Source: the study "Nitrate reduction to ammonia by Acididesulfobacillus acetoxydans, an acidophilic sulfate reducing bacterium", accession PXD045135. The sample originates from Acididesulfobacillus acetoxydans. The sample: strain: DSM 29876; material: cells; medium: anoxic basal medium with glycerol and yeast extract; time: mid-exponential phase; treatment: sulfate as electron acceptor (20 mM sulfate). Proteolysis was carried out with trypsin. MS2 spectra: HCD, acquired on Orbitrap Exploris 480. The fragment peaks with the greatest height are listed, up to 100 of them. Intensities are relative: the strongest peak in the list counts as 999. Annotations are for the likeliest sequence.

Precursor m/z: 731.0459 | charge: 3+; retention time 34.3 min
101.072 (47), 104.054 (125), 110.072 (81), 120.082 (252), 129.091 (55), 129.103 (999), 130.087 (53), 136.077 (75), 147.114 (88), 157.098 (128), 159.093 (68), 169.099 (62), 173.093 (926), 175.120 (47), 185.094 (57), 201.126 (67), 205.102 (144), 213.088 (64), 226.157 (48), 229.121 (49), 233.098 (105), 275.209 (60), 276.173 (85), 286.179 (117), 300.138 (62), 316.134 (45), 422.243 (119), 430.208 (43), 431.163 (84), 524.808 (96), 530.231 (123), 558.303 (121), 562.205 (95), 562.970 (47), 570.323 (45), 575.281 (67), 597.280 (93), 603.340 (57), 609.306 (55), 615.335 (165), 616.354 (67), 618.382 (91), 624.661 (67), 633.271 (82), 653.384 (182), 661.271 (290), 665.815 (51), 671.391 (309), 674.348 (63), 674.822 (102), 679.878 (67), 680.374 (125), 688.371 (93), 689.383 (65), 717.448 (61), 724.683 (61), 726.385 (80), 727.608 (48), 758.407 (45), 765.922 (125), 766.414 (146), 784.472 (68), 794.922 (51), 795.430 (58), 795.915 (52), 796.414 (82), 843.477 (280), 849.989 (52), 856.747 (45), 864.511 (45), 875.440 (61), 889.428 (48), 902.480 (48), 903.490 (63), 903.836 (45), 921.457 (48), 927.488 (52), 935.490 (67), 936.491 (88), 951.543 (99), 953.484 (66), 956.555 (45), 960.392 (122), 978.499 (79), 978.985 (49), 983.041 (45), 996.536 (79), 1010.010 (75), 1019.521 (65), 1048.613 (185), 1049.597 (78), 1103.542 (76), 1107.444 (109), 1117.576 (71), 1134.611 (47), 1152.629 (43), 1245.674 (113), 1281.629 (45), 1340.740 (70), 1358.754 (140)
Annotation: {"Q immonium": 101.072, "M immonium": 104.054, "F immonium": 120.082, "y2": 173.093, "y3": 286.179, "PAM internal": 300.138, "b3": 316.134, "y8^2": 422.243, "PQGF internal": 430.208, "PQGFK internal": 558.303, "b5": 562.205, "y11^2": 616.354, "b6": 661.271, "b12-H2O^2": 665.815, "PQGFKL internal": 671.391, "b12^2": 674.822, "PSDFKL internal": 688.371, "y14^2": 765.922, "y8": 843.477, "b16^2": 889.428, "b17^2": 953.484, "y9": 956.555, "b9": 960.392, "b18^2": 1010.010, "b10": 1107.444}
Best hit: M(ox)PAMDVPSDFKLPQGFKLPG
Estimated confidence: favoured
Lower-ranked matches: MPAM(ox)DVPSDFKLPQGFKLPG - outside chance
The doubt is over which residue is modified.
From protein: Control of competence regulator ComK, YlbF/YmcA (DEACI_0144, A0A8S0W1L7); Location: 139-158; Precursor neutral mass: 2190.116 Da